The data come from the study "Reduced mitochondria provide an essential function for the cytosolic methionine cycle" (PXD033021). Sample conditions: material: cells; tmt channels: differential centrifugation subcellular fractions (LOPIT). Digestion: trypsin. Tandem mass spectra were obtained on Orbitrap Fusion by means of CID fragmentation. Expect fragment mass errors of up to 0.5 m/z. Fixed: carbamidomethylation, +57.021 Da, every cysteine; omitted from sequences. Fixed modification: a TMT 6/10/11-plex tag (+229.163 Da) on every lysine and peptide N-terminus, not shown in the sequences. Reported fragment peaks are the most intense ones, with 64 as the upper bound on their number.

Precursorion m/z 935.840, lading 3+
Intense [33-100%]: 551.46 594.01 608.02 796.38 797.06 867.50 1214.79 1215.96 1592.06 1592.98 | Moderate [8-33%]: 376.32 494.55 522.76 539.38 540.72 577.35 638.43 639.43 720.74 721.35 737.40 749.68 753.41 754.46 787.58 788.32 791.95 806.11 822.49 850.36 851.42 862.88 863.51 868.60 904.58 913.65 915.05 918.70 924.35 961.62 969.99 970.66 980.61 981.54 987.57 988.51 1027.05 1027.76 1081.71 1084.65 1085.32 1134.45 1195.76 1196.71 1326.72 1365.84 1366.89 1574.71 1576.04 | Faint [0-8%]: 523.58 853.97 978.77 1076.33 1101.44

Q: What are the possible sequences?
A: {"TVFCIHGGLPEGLNTLNDVYK": 0.99}

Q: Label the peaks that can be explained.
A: 376.32 (y(1)), 494.55 (b(6)(2+)), 522.76 (b(7)(2+)), 539.38 (y(2)), 551.46 (b(8)(2+)), 577.35 (b(3)), 608.02 (b(9)(2+)), 638.43 (y(3)), 639.43 (y(3) iso1), 721.35 (b(11)(2+)), 737.40 (b(4)), 749.68 (b(12)(2+)), 753.41 (y(4)), 754.46 (y(4) iso1), 787.58 (y(12)-H2O(2+)), 796.38 (y(12)(2+)), 806.11 (b(13)(2+)), 822.49 (a(5)), 853.97 (b(14)-H2O(2+)), 862.88 (b(14)(2+)), 867.50 (y(5)), 868.60 (y(5) iso1), 904.58 (b(15)-H2O(2+)), 913.65 (b(15)(2+)), 978.77 (y(16)(2+)), 980.61 (y(6)), 981.54 (y(6) iso1), 987.57 (b(6)), 988.51 (b(6) iso1), 1027.05 (b(17)(2+)), 1081.71 (y(7)), 1084.65 (b(18)(2+)), 1101.44 (b(8)), 1134.45 (b(19)(2+)), 1195.76 (y(8)), 1214.79 (b(9)), 1215.96 (b(9) iso1), 1365.84 (y(10)), 1366.89 (y(10) iso1), 1592.06 (y(12)), 1592.98 (y(12) iso1)